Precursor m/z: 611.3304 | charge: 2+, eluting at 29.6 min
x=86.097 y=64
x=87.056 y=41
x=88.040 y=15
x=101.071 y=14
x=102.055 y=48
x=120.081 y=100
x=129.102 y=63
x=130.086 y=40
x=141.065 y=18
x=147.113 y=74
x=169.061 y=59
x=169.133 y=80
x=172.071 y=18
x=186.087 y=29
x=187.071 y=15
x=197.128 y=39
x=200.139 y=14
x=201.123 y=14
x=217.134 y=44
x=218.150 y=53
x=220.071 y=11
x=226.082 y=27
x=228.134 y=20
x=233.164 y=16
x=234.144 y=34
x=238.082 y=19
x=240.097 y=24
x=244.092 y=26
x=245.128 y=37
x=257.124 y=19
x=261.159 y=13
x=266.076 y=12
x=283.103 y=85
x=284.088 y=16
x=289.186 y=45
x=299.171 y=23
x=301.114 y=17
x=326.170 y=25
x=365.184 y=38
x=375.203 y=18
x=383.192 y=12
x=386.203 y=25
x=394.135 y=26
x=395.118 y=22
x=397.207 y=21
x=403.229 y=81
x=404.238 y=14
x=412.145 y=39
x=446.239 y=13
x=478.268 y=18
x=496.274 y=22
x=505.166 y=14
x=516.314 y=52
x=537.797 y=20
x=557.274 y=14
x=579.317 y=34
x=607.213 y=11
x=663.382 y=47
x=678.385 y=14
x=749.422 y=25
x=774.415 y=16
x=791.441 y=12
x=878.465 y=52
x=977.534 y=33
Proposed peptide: FPVEAVTIMSK (confidence 99%)
Elemental formula: C56H92N12O16S; Calculated monoisotopic mass: 1220.6475 Da; Precursor error: -1.0 ppm; Matched intensity: 40%; Bonds covered: 10 of 10; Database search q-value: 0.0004; Species: Plasmodium falciparum; Order taken from the database: none
Annotated peaks:
  120.081 immonium F
  147.113 y1
  86.097 immonium L/I
  129.102 y1-H2O
  878.465 y8
  102.055 immonium E
  217.134 a2
  130.086 y1-NH3
  365.184 y3
  245.128 b2
  579.317 y5
  234.144 y2
  977.534 y9
  749.422 y7
  326.170 internal-PVE
  496.274 internal-PVEAV
  397.207 internal-PVEA
  537.797 y10(2+)
  478.268 y4
  678.385 y6

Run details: The analysed material came from Plasmodium falciparum 3D7. Parasite lysates (NP-40) immunoprecipitated with Myc-Trap beads; eluates stacked on SDS-PAGE, in-gel trypsin digestion; LC-MS/MS on Q Exactive HF with HCD fragmentation. The sample: treatment: Myc-Trap immunoprecipitation; extract: anti-Myc immunoprecipitate eluate. Cleavage enzyme: trypsin. Acquisition: HCD on Q Exactive HF.